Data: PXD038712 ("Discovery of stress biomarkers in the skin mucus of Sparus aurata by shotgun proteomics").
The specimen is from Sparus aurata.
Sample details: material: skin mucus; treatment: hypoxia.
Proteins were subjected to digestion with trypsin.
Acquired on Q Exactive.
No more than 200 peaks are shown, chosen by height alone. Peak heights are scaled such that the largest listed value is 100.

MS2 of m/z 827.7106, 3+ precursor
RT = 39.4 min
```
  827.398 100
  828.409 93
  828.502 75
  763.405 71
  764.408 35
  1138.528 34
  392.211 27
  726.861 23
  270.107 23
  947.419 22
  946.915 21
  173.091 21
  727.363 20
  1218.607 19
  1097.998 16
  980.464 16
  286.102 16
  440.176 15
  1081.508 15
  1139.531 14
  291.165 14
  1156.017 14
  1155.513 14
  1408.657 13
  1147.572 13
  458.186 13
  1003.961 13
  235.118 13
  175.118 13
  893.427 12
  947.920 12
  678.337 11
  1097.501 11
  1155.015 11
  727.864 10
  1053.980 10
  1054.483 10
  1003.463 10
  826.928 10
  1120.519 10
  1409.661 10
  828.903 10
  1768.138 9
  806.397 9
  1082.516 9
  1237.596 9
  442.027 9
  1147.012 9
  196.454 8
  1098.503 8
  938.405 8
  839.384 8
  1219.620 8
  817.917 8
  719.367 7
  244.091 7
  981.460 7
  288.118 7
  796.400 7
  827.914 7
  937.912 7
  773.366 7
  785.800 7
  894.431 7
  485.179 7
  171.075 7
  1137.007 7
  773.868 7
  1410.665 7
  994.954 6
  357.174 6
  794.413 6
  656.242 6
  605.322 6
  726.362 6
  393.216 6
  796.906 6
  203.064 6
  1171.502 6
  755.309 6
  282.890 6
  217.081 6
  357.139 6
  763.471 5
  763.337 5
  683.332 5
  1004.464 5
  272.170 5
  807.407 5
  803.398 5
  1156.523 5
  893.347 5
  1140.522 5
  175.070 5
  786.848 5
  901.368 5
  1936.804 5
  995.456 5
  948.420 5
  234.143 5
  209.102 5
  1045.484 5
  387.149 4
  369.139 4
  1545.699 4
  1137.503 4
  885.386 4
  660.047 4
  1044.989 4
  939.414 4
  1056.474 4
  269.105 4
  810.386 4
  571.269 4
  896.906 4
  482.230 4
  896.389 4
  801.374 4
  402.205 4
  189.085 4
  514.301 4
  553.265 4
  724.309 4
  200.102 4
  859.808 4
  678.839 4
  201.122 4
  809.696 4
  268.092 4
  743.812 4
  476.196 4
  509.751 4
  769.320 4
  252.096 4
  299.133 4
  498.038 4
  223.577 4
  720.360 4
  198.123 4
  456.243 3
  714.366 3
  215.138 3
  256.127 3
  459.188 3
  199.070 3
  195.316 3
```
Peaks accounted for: 234.14: y2, 291.17: y3, 392.21: y4, 605.32: y6, 719.37: y7, 806.40: y8, 893.43: y9, 980.46: y10, 1081.51: y11, 1138.53: y12, 1237.60: y13, 1408.66: y15, 773.37: y16²⁺, 896.39: y18²⁺, 946.92: y19²⁺, 1003.46: y20²⁺, 1053.98: y21²⁺, 1097.50: y22²⁺, 1155.02: y23²⁺, 173.09: b2, 288.12: b3, 476.20: b5, 1120.52: y12-H2O, 937.91: y19-H2O²⁺, 994.95: y20-NH3²⁺, 1044.99: y21-H2O²⁺, 270.11: b3-H2O, 357.14: b4-H2O, 458.19: b5-H2O, 571.27: b6-H2O, 171.08: int ST-H2O, 175.07: int SS, 189.09: int ST, 199.07: int TD-H2O, 201.12: int VT, 203.06: int DS, 215.14: int TI, 217.08: int TD, 269.11: int MH, 485.18: int TDMH, 393.22: y4 iso1, 459.19: b5-H2O iso1, 773.87: y16²⁺ iso1, 807.41: y8 iso1, 894.43: y9 iso1, 938.41: y19-H2O²⁺ iso1, 947.42: y19²⁺ iso1, 947.92: y19²⁺ iso2, 948.42: y19²⁺ iso3, 981.46: y10 iso1, 995.46: y20-NH3²⁺ iso1, 1003.96: y20²⁺ iso1, 1004.46: y20²⁺ iso2, 1045.48: y21-H2O²⁺ iso1, 1054.48: y21²⁺ iso1, 1082.52: y11 iso1, 1098.00: y22²⁺ iso1, 1098.50: y22²⁺ iso2, 1139.53: y12 iso1, 1155.51: y23²⁺ iso1, 1156.02: y23²⁺ iso2, 1156.52: y23²⁺ iso3, 1409.66: y15 iso1, 1410.67: y15 iso2
Ranking:
- ATDSTITDMHGNVGTSSSNNVTGSK - 0.99
Modifications: none; Formula: C97H161N31O43S; Calculated monoisotopic mass: 2480.1085 Da; Precursor mass error: +0.6 ppm; Explained intensity: 41%; Cleavages seen: 19 of 24; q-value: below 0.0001